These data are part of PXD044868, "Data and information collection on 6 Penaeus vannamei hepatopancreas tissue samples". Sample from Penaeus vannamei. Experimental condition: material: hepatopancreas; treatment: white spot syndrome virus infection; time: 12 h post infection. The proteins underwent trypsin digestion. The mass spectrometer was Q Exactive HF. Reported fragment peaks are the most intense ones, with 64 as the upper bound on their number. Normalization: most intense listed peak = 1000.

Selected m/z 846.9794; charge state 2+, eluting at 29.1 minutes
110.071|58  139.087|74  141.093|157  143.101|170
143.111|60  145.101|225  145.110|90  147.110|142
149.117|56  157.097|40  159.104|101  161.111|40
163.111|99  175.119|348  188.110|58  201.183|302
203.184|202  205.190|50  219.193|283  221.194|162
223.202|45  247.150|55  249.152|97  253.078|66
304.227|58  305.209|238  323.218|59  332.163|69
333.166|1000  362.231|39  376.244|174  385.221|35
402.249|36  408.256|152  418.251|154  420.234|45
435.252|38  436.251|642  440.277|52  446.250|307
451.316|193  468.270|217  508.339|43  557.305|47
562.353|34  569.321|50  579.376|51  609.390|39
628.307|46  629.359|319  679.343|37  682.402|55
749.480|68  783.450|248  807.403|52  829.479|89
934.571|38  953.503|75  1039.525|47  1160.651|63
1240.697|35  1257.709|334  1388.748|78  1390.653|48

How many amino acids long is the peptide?
10 residues long.

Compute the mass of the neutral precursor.
Result 1691.944 Da; calc: (m/z − 1.00728) × 2.

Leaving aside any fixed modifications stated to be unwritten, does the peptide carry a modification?
Yes, modified as follows: an iTRAQ 8-plex tag on the N-terminus and an iTRAQ 8-plex tag on K10.

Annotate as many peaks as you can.
y1 +K[iTRAQ8plex] at 451.316; y2 +Q at 579.376; y4 +GL at 749.480; y6 +NA at 934.571; y8 +PE at 1160.651; y9 +P at 1257.709; y9^2+ at 629.359; b1 +[iTRAQ8plex]-M at 436.251; y2-NH3 at 562.353; y5-NH3^2+ at 402.249; y9-NH3 at 1240.697; a1 at 408.256; intact tag at 305.209

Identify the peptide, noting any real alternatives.
[iTRAQ8plex]-MPPENAGLQK[iTRAQ8plex]
Estimated confidence: high, 99%
Could also be: none

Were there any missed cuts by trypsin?
Missed cleavages: none.